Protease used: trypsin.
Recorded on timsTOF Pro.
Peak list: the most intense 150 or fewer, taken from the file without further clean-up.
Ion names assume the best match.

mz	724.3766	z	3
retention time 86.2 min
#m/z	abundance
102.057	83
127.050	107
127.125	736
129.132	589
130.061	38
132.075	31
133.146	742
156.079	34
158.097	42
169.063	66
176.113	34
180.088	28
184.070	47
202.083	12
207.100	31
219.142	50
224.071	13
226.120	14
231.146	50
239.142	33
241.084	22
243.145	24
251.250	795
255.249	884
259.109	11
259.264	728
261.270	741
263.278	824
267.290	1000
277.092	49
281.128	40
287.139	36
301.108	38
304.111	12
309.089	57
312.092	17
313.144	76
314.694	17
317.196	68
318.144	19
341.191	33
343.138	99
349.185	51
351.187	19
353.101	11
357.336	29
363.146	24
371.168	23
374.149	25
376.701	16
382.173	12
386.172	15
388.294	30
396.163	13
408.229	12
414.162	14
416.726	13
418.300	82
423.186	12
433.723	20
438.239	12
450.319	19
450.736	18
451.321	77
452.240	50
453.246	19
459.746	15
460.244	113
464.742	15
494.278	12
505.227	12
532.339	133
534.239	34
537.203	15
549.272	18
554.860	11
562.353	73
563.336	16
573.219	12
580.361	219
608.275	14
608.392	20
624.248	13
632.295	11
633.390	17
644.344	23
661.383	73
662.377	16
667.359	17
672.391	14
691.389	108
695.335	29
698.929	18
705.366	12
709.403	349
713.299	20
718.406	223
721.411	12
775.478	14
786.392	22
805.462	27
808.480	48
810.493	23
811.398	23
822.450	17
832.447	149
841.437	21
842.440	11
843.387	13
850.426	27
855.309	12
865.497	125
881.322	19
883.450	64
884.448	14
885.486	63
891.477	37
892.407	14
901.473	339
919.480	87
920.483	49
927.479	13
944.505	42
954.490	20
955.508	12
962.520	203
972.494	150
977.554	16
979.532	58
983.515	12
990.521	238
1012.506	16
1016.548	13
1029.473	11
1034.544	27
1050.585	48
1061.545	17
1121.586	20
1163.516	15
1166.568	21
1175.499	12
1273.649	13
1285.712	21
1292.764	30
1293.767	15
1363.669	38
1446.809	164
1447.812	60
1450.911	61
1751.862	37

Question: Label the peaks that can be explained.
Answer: 451.32 [y1 +K(tmtpro)]; 580.36 [y2 +E]; 709.40 [y3 +E]; 808.48 [y4 +V]; 865.50 [y5 +G]; 979.53 [y6 +N]; 1050.59 [y7 +A]; 418.30 [b1 +(tmtpro)-L]; 532.34 [b2 +N]; 661.38 [b3 +E]; 718.41 [b4 +G]; 832.45 [b5 +N]; 919.48 [b6 +S]; 990.52 [b7 +A]; 1363.67 [b11]; 562.35 [y2-H2O]; 563.34 [y2-NH3]; 691.39 [y3-H2O]; 962.52 [y6-NH3]; 811.40 [y13-H2O 2+]; 901.47 [b6-H2O]; 972.49 [b7-H2O]; 633.39 [a3]; 374.15 [internal MANG]; 127.13 [tag reporter]; 129.13 [tag reporter]; 133.15 [tag reporter]; 920.48 [b6 M+1]

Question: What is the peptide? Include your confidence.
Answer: (tmtpro)-LNEGNSAMANGVEEK(tmtpro)
Est. probability: 0.99
Alternative assignments: none in contention

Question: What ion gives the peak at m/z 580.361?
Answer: m/z: 580.361 | Ion: y2 | Description: the last 2 residues (EK), charge 1+

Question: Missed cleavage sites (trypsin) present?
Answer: It has none.

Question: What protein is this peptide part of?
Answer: Septin-9 (Septin9, A0A9J7JUL8), residues 585 to 599 (other genes whose proteins hold it: 4).